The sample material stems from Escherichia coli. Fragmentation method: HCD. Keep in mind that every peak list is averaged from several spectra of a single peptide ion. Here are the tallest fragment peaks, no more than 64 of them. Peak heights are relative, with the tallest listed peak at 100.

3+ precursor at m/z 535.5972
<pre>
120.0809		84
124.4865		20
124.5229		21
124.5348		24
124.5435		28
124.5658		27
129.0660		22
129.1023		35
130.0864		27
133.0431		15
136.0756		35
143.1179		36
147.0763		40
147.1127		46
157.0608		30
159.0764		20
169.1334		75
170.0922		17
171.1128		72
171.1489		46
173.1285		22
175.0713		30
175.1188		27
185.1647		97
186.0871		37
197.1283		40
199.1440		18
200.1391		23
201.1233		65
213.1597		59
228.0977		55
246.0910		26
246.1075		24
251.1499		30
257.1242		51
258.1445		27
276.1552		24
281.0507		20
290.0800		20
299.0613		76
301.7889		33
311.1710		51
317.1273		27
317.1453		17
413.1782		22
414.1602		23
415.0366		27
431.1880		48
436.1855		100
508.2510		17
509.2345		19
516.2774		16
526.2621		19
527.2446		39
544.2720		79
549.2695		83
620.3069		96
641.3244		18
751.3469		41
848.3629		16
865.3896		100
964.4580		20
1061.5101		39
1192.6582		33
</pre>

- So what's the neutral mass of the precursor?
  Mass (neutral) 1603.770 Da, computed as (m/z − 1.00728) × 3.

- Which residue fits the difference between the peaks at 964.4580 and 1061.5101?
  Spacing 97.0521 -> proline (P), residue mass 97.0528.

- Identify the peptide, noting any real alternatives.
  1) SSAANIPVNMALC[Carbamidomethyl]EK (confidence 99%)

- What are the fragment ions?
  * 129.10 = y1-18
* 130.09 = y1-17
* 133.04 = immonium C(cam)
* 147.08 = a2
* 147.11 = y1
* 157.06 = b2-18
* 159.08 = internal SA
* 169.13 = internal PV-28
* 175.07 = b2
* 186.09 = internal AN
* 197.13 = internal PV
* 228.10 = b3-18
* 246.09 = internal NM
* 246.11 = b3
* 257.12 = internal AAN
* 258.14 = y2-18
* 276.16 = y2
* 290.08 = internal C[Carbamidomethyl]E
* 311.17 = internal PVN
* 317.13 = internal NMA
* 317.15 = b4
* 413.18 = b5-18
* 414.16 = b5-17
* 431.19 = b5
* 436.19 = y3
* 516.28 = a6
* 526.26 = b6-18
* 527.24 = b6-17
* 544.27 = b6
* 549.27 = y4
* 620.31 = y5
* 641.32 = b7
* 751.35 = y6
* 848.36 = y7-17
* 865.39 = y7
* 964.46 = y8
* 1061.51 = y9

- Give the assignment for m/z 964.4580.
  The m/z 964.4580 peak is y8, meaning the last 8 residues (VNMALCEK), charge 1+.

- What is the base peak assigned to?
  m/z 865.3896 corresponds to y7, i.e. the last 7 residues (NMALCEK), charge 1+.

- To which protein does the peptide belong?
  Serine/threonine transporter SstT (sstT, P0AGE4), residues 266 to 280.